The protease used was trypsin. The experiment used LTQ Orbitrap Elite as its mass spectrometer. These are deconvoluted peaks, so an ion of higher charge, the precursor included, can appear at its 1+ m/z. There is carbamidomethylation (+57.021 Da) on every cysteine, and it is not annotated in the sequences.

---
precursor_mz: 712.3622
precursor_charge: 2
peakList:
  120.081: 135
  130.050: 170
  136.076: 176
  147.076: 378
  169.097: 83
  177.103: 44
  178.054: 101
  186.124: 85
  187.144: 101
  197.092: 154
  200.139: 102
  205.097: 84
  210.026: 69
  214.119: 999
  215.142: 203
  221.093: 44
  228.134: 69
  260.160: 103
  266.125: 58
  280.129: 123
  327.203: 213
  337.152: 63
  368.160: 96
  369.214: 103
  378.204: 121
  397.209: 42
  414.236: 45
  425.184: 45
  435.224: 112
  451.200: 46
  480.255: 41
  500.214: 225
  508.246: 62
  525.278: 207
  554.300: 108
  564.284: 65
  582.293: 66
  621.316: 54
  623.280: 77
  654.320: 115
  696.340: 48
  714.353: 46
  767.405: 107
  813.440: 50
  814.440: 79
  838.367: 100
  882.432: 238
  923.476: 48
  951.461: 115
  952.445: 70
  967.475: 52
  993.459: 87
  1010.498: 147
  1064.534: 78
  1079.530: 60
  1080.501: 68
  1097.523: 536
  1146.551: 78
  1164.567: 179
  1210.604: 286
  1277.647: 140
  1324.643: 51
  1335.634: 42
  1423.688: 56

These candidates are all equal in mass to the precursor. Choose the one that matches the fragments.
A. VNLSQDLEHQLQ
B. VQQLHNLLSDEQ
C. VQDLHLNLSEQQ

A
How many b and y ions match? 15 for A, 4 for B and 4 for C.

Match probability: 0.99
Assignments: y1 (147.076), y2 (260.160), y4 (525.278), y5 (654.320), y6 (767.405), y7 (882.432), y8 (1010.498), y9 (1097.523), y10 (1210.604), y11 (1324.643), b2 (214.119), b3 (327.203), b4 (414.236), b10 (1164.567), b11 (1277.647), y1-NH3 (130.050), y4-NH3 (508.246), y8-NH3 (993.459), y9-NH3 (1080.501), b2-NH3 (197.092), b4-NH3 (397.209), b10-H2O (1146.551), a2 (186.124), int. NL-CO (200.139), int. NL (228.134), int. HQ (266.125)